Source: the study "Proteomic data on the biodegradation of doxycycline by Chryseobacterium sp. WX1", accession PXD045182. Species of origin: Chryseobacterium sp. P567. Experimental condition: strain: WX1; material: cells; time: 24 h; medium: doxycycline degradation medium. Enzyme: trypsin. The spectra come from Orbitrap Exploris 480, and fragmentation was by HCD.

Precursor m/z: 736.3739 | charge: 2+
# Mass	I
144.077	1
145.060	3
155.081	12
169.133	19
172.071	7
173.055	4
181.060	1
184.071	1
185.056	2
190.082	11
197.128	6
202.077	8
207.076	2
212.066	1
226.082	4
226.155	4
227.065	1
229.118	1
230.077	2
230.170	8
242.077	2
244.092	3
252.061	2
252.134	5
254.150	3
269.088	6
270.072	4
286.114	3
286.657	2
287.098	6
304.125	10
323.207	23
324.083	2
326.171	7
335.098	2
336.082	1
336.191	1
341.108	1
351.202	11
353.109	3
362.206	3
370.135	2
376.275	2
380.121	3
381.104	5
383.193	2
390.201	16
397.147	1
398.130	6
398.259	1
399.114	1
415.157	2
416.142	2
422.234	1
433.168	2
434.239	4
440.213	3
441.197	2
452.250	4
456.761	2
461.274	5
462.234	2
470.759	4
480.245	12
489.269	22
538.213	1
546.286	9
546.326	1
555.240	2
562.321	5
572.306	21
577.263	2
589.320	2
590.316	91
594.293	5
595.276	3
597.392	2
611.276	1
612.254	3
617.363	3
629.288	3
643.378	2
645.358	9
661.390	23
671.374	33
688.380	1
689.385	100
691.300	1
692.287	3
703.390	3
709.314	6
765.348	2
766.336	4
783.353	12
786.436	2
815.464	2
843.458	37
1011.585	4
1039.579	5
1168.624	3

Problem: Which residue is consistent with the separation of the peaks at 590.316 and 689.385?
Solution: The difference is 99.069, which corresponds to valine (V), residue mass 99.068.

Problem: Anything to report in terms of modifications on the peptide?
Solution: Yep: a TMT 6/10/11-plex tag on the N-terminus and carbamidomethylation on C1.

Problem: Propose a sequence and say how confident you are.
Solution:
* (+229.16)-C(+57.02)VTVPGPVENNG: near certain

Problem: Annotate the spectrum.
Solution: internal PG at 155.081, internal VP-CO at 169.133, y2-H2O at 172.071, y2-NH3 at 173.055, y2 at 190.082, internal VP at 197.128, internal EN-H2O at 226.082, internal VE at 229.118, cleaved tag at 230.170, internal EN at 244.092, internal PGP at 252.134, internal VPG at 254.150, y3-H2O at 286.114, y3-NH3 at 287.098, y3 at 304.125, internal PVE at 326.171, internal VPGP at 351.202, a1 at 362.206, internal GPVE at 383.193, b1 at 390.201, y4-H2O at 415.157, y4-NH3 at 416.142, y4 at 433.168, internal PVEN at 440.213, a2 at 461.274, internal PGPVE at 480.245, b2 at 489.269, a3 at 562.321, b3-H2O at 572.306, b3 at 590.316, y6-H2O at 611.276, y6 at 629.288, a4 at 661.390, b4-H2O at 671.374, b4 at 689.385, y8-H2O at 765.348, y8-NH3 at 766.336, b5 at 786.436, a6 at 815.464, b6 at 843.458, a8 at 1011.585, b8 at 1039.579, b9 at 1168.624

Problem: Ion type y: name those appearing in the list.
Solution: y2, y3, y4 and y6.

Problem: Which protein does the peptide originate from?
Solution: OmpA family protein (EU348_05920, A0A411DK54, Chryseobacterium indologenes), residues 341 to 352; it is shared, with other genes numbering 7.

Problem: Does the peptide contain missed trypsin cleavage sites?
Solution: It has none.